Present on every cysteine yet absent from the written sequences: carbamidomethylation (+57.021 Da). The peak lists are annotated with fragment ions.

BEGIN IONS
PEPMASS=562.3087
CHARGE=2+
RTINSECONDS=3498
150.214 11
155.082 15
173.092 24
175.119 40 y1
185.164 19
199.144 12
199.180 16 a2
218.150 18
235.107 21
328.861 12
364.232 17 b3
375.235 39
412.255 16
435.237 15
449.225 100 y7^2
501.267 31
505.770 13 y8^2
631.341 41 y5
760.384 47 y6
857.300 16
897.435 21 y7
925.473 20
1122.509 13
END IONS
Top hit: LLHEVIEDR, 0.99
Modified residues: none
Calculated mass: 1122.6033 Da
Share of listed intensity explained: 51%
Cleavages seen: 5 of 8
Protein: Helicase HerA barrel domain-containing protein (aq_1682, O67593)
Residues: 320-328
Organism: Aquifex aeolicus
Precursor neutral mass: 1122.603 Da
Order not fixed by the main ion series: V5-D8

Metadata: The specimen is from Aquifex aeolicus. Recorded for this sample: strain: VF5; material: cells; medium: SME mineral medium with H2/CO2 and thiosulfate; time: late exponential phase; extract: soluble fraction. The sample was digested using trypsin. Run on Q Exactive, fragmented with HCD.